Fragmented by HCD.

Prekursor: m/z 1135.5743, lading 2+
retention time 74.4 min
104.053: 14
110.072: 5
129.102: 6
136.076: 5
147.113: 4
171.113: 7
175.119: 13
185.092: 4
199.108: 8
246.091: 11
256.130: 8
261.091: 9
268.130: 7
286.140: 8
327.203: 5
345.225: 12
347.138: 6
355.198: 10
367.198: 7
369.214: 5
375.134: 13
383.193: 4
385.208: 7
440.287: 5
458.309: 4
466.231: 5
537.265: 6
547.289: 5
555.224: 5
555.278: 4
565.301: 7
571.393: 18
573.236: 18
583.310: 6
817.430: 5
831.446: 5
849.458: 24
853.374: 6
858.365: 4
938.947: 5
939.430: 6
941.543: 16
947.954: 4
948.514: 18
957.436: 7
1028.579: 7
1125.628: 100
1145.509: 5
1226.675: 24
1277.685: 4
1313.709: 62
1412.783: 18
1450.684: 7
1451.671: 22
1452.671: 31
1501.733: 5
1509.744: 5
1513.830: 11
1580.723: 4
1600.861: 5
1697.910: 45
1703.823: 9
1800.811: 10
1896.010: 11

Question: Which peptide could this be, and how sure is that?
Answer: GGMEPTPSTVSTPSPSADLLGLR
Reliability: confident

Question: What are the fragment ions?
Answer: {"104.053": "imm. M", "171.113": "int. LG", "175.119": "y1", "185.092": "int. PS", "199.108": "int. PT", "246.091": "b3", "256.130": "int. PSA", "261.091": "int. ME", "268.130": "int. TPS-H2O", "286.140": "int. TPS", "345.225": "y3", "347.138": "a4", "375.134": "b4", "383.193": "int. PTPS", "385.208": "int. PSTV", "458.309": "y4", "555.224": "b6-H2O", "571.393": "y5", "573.236": "b6", "583.310": "int. PTPSTV", "849.458": "y17++", "858.365": "b9", "939.430": "b10-H2O", "941.543": "y9", "948.514": "y19++", "957.436": "b10", "1028.579": "y10", "1125.628": "y11", "1145.509": "b12", "1226.675": "y12", "1313.709": "y13", "1412.783": "y14", "1513.830": "y15", "1600.861": "y16", "1697.910": "y17", "1896.010": "y19"}

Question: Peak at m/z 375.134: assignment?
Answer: Peak m/z 375.134 -> b4: the first 4 residues (GGME), charge 1+.